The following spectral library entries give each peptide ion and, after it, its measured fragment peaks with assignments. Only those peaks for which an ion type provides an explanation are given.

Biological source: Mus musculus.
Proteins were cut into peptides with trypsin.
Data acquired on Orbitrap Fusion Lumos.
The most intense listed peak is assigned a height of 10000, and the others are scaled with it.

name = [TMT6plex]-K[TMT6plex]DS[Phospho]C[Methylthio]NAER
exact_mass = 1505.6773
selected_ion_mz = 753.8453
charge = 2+
175.1186, Intensität 435 y1
230.1698, Intensität 239 whole tag
587.4274, Intensität 126 b1
617.8005, Intensität 121 b7-H3PO4++
638.2377, Intensität 197 y5
702.4543, Intensität 466 b2
704.8563, Intensität 10000 parent-H3PO4++
707.2590, Intensität 443 y6-H3PO4
771.4756, Intensität 145 b3-H3PO4
822.2854, Intensität 114 y7-H3PO4
1234.5869, Intensität 248 b7-H3PO4
Match confidence: secure, 99%

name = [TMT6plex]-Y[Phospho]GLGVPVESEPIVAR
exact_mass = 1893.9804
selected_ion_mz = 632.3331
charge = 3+
102.0545, Intensität 1377 immonium E
169.1329, Intensität 4841 int VP-CO
175.1182, Intensität 2010 y1
183.1486, Intensität 629 int PI-CO
197.1277, Intensität 2927 int VP
199.1071, Intensität 715 int EP-CO
201.1228, Intensität 552 int VE-CO
211.1434, Intensität 608 int PI
227.1018, Intensität 853 int EP
229.1174, Intensität 657 int VE
230.1694, Intensität 4211 whole tag
278.1838, Intensität 609 y5++
308.1584, Intensität 864 int PVE-H2O
326.1703, Intensität 1313 int PVE
345.2230, Intensität 577 y3
473.1994, Intensität 489 b1
530.2205, Intensität 1161 b2
538.3336, Intensität 670 y5-NH3
548.8030, Intensität 553 y10++
555.3604, Intensität 6416 y5
615.3100, Intensität 881 a3
643.3047, Intensität 2070 b3
684.4032, Intensität 1018 y6
700.3260, Intensität 9473 b4
771.3989, Intensität 5078 a5
771.4384, Intensität 2480 y7
799.3943, Intensität 10000 b5
882.4678, Intensität 963 y8-H2O
900.4776, Intensität 6548 y8
999.5457, Intensität 2285 y9
1096.5978, Intensität 2207 y10
Match confidence: secure, 99%

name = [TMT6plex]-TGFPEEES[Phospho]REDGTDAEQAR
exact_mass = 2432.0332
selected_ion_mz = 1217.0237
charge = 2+
112.0867, Intensität 669 immonium R-NH3
175.1186, Intensität 2738 y1
230.1697, Intensität 2981 whole tag
246.1559, Intensität 1367 y2
331.2179, Intensität 979 b1
374.2141, Intensität 2506 y3
388.2384, Intensität 2566 b2
503.2547, Intensität 763 y4
507.3118, Intensität 3395 a3
535.3066, Intensität 4636 b3
574.2931, Intensität 10000 y5
761.4022, Intensität 1413 b5
829.3755, Intensität 792 y8-H2O
847.3893, Intensität 5874 y8
890.4464, Intensität 1379 b6
962.4156, Intensität 1136 y9
1488.6864, Intensität 1951 b11-H3PO4
1761.7709, Intensität 1273 b14-H3PO4
1762.7789, Intensität 2668 b14-H3PO4 M+1
Match confidence: secure, 99%